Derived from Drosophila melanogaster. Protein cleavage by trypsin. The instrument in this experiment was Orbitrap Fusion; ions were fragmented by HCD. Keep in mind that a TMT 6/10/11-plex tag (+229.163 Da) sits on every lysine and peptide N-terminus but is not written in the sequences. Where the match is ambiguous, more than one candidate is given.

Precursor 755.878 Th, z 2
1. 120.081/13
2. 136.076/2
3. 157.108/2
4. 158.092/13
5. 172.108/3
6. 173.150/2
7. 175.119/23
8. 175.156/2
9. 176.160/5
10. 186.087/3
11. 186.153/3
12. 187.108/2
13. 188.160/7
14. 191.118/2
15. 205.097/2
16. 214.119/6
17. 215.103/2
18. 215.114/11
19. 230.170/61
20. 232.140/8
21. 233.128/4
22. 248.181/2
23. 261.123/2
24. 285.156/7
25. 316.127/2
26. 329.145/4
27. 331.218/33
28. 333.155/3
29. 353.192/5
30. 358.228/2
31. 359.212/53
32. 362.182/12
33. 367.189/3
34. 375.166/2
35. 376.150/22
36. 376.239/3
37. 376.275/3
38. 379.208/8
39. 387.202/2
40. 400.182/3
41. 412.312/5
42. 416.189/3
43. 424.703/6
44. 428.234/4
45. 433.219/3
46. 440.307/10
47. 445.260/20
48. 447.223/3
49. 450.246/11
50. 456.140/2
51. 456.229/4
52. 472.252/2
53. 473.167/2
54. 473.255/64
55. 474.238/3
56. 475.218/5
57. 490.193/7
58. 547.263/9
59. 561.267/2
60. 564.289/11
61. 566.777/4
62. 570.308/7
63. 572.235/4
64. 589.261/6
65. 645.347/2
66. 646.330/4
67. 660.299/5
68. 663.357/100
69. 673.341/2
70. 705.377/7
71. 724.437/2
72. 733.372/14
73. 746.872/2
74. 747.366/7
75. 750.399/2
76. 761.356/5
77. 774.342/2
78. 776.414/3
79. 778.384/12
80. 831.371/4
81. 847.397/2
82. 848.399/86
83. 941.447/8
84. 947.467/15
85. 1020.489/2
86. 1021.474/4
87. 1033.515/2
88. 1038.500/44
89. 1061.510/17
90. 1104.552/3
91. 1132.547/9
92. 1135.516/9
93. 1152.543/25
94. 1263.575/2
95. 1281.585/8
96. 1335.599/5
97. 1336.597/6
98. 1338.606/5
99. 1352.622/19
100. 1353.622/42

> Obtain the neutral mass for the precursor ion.
1509.741 Da, found by subtracting 1.00728 from the m/z and multiplying the difference by 2.

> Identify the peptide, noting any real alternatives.
ENPYDVNAFGR (confidence 0.99)

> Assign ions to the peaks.
120.081 -> imm. F | 136.076 -> imm. Y | 157.108 -> y1-H2O | 158.092 -> y1-NH3 | 175.119 -> y1 | 186.087 -> int. NA | 187.108 -> int. DV-CO | 205.097 -> int. FG | 214.119 -> int. VN | 215.103 -> int. DV | 215.114 -> y2-NH3 | 230.170 -> whole tag | 232.140 -> y2 | 233.128 -> int. PY-CO | 261.123 -> int. PY | 285.156 -> int. VNA | 329.145 -> int. DVN | 331.218 -> a1 | 333.155 -> int. NAF | 359.212 -> b1 | 362.182 -> y3-NH3 | 375.166 -> int. NPY | 376.150 -> int. PYD | 379.208 -> y3 | 400.182 -> int. DVNA | 433.219 -> y4-NH3 | 445.260 -> a2 | 450.246 -> y4 | 456.229 -> b2-NH3 | 473.255 -> b2 | 475.218 -> int. PYDV | 490.193 -> int. NPYD | 547.263 -> y5-NH3 | 564.289 -> y5 | 570.308 -> b3 | 589.261 -> int. PYDVN | 646.330 -> y6-NH3 | 660.299 -> int. PYDVNA | 663.357 -> y6 | 705.377 -> a4 | 733.372 -> b4 | 746.872 -> precursor-H2O 2+ | 747.366 -> precursor-NH3 2+ | 761.356 -> y7-NH3 | 778.384 -> y7 | 831.371 -> b5-NH3 | 848.399 -> b5 | 941.447 -> y8 | 947.467 -> b6 | 1020.489 -> y9-H2O | 1021.474 -> y9-NH3 | 1033.515 -> a7 | 1038.500 -> y9 | 1061.510 -> b7 | 1104.552 -> a8 | 1132.547 -> b8 | 1135.516 -> y10-NH3 | 1152.543 -> y10

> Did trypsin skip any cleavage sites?
Zero missed sites.

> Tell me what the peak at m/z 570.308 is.
m/z 570.308, ion b3, the first 3 residues (ENP), charge 1+.

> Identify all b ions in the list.
b1, b2, b3, b4, b5, b6, b7 and b8.